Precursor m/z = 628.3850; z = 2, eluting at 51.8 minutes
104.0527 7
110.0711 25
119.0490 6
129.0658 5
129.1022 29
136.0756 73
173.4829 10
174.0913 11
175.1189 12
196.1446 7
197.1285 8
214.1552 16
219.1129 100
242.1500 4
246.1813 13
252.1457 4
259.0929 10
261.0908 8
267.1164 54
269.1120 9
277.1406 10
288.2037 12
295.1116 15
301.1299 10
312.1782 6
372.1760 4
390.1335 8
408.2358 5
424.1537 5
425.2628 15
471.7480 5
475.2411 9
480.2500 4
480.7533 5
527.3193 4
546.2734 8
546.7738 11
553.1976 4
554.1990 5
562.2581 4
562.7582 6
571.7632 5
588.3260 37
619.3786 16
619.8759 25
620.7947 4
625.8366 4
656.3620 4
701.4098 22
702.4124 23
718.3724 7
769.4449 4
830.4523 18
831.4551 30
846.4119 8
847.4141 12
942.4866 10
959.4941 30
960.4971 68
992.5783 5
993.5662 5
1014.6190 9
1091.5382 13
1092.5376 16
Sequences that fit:
1. QILEKDAVIKV	possible
Neutral mass: 1254.755 Da
Ions assigned:
619.88 prec-NH3 2+
214.16 a2
619.38 prec-H2O 2+
246.18 y2
1014.62 y9
992.58 b9-H2O
993.57 b9-NH3
242.15 b2
Probably co-isolated: YMEEIYHRI, charge 2, m/z 627.30; its peaks: y2 288.20, b2 295.11, b3 424.15, y3 425.26, b4 553.20, y4 588.33, y5 701.41, y6 830.45, y7 959.49

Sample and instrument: The sample comes from Homo sapiens. Sample conditions: run type: fraction series; strain: SK-N-MC expressing HLA-A*02:01; material: cells; health: Ewing sarcoma; treatment: interferon gamma; dose: 100 IU/mL; time: 24 h; extract: HLA class I peptides (bb7.2 immunoprecipitation); fraction: 9. The peptides were analyzed without enzymatic digestion. Tandem mass spectra were obtained on Orbitrap Fusion by means of HCD fragmentation.